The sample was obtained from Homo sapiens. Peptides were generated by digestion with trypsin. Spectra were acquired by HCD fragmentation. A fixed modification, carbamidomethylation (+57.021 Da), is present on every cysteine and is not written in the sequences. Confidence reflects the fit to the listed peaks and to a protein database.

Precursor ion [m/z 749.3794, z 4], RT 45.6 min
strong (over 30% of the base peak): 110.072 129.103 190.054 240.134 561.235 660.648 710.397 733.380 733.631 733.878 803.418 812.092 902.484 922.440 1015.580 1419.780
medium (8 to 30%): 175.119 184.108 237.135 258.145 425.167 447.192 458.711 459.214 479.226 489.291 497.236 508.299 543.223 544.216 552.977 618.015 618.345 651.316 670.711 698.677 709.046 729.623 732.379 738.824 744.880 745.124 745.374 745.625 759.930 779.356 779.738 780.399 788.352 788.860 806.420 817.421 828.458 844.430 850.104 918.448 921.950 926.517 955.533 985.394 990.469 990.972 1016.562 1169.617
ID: [Acetyl]-M[Oxidation]EKNPPDDTGPVHVPLGHIVANEKWR
Probability correct: 99%
Modified residues: acetylation on the N-terminus and oxidation on M1
Theoretical neutral mass: 2993.4818 Da
Precursor mass error: +2.2 ppm
Matched intensity: 83%
Cleavages seen: 18 of 25
Observed mass: 2993.488 Da
Assigned peaks: H immonium (110.07), y1 (175.12), b1 (190.05), int VH (237.14), int EK-18 (240.13), int EK (258.15), int PPDD (425.17), b3 (447.19), y3 (489.29), b4-64 (497.24), b4-18 (543.22), b4-17 (544.22), b4 (561.24), y16^3 (618.02), y4 (618.35), b18^3 (660.65), y18^3 (670.71), y19^3 (709.05), y12^2 (710.40), y5 (732.38), p-64^4 (733.38), p-64^4 iso1 (733.63), p-64^4 iso2 (733.88), b13^2 (738.82), p-18^4 (744.88), p-17^4 (745.12), p-17^4 iso1 (745.37), p-17^4 iso2 (745.63), y13^2 (759.93), b14-18^2 (779.36), y21^3 (779.74), b14^2 (788.35), b14^2 iso1 (788.86), y6 (803.42), y22^3 (812.09), y14^2 (828.46), y23^3 (850.10), y7 (902.48), b17^2 (921.95), y16^2 (926.52), b8 (985.39), b18^2 (990.47), b18^2 iso1 (990.97), y8 (1015.58), y12 (1419.78)